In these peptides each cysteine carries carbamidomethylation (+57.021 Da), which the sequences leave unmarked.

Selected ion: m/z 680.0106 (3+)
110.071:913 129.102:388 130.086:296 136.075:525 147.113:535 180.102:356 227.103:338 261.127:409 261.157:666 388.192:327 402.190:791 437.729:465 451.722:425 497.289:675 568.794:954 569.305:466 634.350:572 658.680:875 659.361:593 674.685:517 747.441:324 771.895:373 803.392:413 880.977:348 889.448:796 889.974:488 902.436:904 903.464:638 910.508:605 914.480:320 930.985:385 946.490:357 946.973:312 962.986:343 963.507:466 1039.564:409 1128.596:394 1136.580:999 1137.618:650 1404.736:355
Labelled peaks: 147.113 = y1+; 261.157 = y2+; 497.289 = y4+; 634.350 = y5+; 747.441 = y6+; 910.508 = y7+; 1136.580 = y9+; 568.794 = y9++; 962.986 = y15++; 261.127 = b2+; 402.190 = b6++; 902.436 = b7+; 451.722 = b7++; 889.448 = b14++; 129.102 = y1-H2O+; 130.086 = y1-NH3+; 658.680 = precursor-CH4SO+++; 227.103 = int(PE); 110.071 = immonium H; 136.075 = immonium Y
Top candidate: LM[+15.9949]QEREVPEYLHHVNK [99%]
PTMs: oxidation on M2; Theoretical neutral mass: 2037.0102 Da; Bond coverage: 10 of 15; Taxon: Homo sapiens; Measured neutral mass: 2037.010 Da; Order not shown by the fragments: Q3-E6, P8-E9, H13-V14

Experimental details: The specimen is from Homo sapiens. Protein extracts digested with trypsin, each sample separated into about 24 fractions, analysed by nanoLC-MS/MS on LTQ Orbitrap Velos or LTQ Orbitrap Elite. The peptides come from proteins digested with trypsin. Method used for fragmentation: HCD.